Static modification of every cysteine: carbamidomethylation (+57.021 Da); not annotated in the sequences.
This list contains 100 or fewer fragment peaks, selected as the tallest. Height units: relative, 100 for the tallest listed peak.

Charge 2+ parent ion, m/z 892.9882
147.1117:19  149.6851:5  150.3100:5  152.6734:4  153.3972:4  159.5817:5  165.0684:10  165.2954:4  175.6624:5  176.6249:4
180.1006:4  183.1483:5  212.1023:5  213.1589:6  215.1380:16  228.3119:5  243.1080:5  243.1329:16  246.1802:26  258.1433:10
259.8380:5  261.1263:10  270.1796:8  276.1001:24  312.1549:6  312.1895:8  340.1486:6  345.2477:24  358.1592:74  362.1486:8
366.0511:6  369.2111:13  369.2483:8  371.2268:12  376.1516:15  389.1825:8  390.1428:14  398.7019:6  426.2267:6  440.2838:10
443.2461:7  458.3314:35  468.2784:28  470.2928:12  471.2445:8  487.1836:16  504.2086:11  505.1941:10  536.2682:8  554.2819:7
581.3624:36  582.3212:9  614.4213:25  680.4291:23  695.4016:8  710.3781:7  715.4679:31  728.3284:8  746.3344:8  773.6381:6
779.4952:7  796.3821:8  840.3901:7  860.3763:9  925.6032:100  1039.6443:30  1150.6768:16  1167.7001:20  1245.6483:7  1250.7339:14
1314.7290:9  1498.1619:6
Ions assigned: y(1) (147.1117), y(2) (246.1802), y(3) (345.2477), y(4) (458.3314), y(6) (614.4213), y(7) (715.4679), y(9) (925.6032), y(10) (1039.6443), y(11) (1167.7001), y(12) (1314.7290), b(2) (243.1329), b(3) (358.1592), b(4) (471.2445), b(6) (746.3344), b(7) (860.3763), y(11)-NH3 (1150.6768), y(12)-CH4SO (1250.7339), b(3)-H2O (340.1486), b(5)-CH4SO (554.2819), b(6)-H2O (728.3284), b(7)-CH4SO (796.3821), a(2) (215.1380), a(4) (443.2461), internal-NP (212.1023), internal-VI (213.1589), internal-QN (243.1080), internal-TGV (258.1433), internal-LM[Oxidation] (261.1263), internal-GVI (270.1796), internal-M[Oxidation]Q (276.1001), internal-PIT (312.1895), internal-PITG (369.2111), internal-GVIV (369.2483), internal-ITGV (371.2268), internal-DLM[Oxidation] (376.1516), internal-LM[Oxidation]Q (389.1825), internal-M[Oxidation]QN (390.1428), internal-PITGV (468.2784), internal-DLM[Oxidation]Q (504.2086), internal-EDLM[Oxidation] (505.1941), internal-PITGVI (581.3624)
Proposed peptides:
1) IEDLM[Oxidation]QNPITGVIVVK 99%
Mods: oxidation on M5 | Share of listed intensity explained: 77% | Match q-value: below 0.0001 | From protein: Pyrrolo-quinoline quinone repeat domain-containing protein (Fjoh_0237, A5FNF3) | Protein's organism: Flavobacterium johnsoniae | Neutral mass: 1783.962 Da | Order taken from the database: I1-E2, P8-I9, G11-V12

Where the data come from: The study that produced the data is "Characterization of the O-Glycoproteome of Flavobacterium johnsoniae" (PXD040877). Source species: Flavobacterium johnsoniae UW101. Sample details: strain: UW101; material: soluble fraction; extract: SDS-PAGE gel bands, trypsin digest. The digestion used trypsin. Instrument | Orbitrap Fusion Lumos.